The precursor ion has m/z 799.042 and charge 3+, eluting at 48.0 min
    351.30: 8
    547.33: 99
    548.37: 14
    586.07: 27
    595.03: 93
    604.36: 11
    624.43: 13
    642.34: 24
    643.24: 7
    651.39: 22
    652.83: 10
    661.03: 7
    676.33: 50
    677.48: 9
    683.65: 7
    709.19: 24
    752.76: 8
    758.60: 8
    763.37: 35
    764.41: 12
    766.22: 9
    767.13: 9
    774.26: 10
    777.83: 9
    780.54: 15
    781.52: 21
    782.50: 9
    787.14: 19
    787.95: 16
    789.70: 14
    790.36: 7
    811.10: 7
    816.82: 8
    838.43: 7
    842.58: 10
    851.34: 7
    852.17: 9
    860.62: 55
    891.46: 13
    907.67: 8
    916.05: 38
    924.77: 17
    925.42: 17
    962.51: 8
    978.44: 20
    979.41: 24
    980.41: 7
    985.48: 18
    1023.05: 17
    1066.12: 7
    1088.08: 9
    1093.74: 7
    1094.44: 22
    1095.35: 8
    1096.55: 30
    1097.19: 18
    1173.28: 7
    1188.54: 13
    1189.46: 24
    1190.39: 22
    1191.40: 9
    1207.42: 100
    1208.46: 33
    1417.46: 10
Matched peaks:
- 351.30: y3
- 547.33: y5
- 548.37: y5 M+1
- 595.03: y11^2+
- 604.36: b11^2+
- 642.34: y12-18^2+
- 651.39: y12^2+ or b6
- 652.83: b12^2+
- 676.33: y6
- 677.48: y6 M+1
- 709.19: y13^2+ or b13^2+
- 752.76: b14^2+
- 758.60: y14^2+
- 763.37: y7
- 764.41: y7 M+1
- 766.22: b7
- 816.82: b15^2+
- 851.34: b16-18^2+
- 860.62: b16^2+
- 891.46: y8
- 916.05: b17-18^2+
- 924.77: b17^2+
- 978.44: y9
- 979.41: b9
- 980.41: b9 M+1
- 1023.05: b19^2+
- 1066.12: y20^2+
- 1094.44: b10
- 1095.35: b10 M+1
- 1096.55: b20^2+
- 1188.54: y11
- 1189.46: b11-18
- 1190.39: b11-18 M+1
- 1207.42: b11
- 1208.46: b11 M+1
Best hit: YTASNNDNVDLPLSQSEPVM(ox)GK (high)
PTMs: oxidation on M20 | Formula: C100H159N27O39S | Intensity explained: 73% | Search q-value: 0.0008 | Protein match: Fibropellin-1 (A0A8W8JHD7) | Residues: 403-424

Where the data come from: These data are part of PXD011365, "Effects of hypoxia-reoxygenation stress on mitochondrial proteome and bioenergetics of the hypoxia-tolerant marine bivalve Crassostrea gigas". Sample organism: Magallana gigas. Recorded for this sample: material: gill mitochondria. The peptides result from digestion with trypsin. Fragmentation was done with CID. Fragment m/z values are accurate only to about 0.5.